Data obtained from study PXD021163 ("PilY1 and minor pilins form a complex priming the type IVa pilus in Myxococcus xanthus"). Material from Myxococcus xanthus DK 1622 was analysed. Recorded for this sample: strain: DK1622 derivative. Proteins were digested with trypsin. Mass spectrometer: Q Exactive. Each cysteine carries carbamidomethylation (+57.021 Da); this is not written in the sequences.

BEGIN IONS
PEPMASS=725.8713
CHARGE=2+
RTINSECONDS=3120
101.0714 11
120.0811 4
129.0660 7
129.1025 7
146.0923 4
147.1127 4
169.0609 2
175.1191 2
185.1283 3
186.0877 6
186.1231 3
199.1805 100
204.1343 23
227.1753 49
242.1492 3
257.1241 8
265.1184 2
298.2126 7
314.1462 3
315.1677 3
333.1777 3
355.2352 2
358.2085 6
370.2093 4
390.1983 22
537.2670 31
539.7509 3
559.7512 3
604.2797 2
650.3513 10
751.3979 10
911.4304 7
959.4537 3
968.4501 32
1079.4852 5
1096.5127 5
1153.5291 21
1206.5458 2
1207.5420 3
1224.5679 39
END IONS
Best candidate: LIAGQGCTIFGEGK
Assignment confidence: firm
PTMs: only the fixed ones | Precursor mass error: -0.4 ppm | Bonds covered: 12 of 13 | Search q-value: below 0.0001 | Protein match: UDP-glucose 4-epimerase (galE, Q1D6M2) | Residues: 192-205 | Protein's organism: Myxococcus xanthus | Neutral mass: 1449.728 Da | Order not fixed by the main ion series: none
Annotation: Imm-Q (101.0714) | Imm-F (120.0811) | int. AG (129.0660) | y1-H2O (129.1025) | y1 (147.1127) | int. IA (185.1283) | int. GQ (186.0877) | y2-H2O (186.1231) | a2 (199.1805) | y2 (204.1343) | b2 (227.1753) | int. IAG (242.1492) | int. AGQ (257.1241) | b3 (298.2126) | int. AGQG (314.1462) | y3-H2O (315.1677) | y3 (333.1777) | b4 (355.2352) | int. IAGQ (370.2093) | y4 (390.1983) | y5 (537.2670) | y10-H2O^2 (539.7509) | y12-NH3^2 (604.2797) | y6 (650.3513) | y7 (751.3979) | y8 (911.4304) | y9 (968.4501) | y10-NH3 (1079.4852) | y10 (1096.5127) | y11 (1153.5291) | y12-NH3 (1207.5420) | y12 (1224.5679)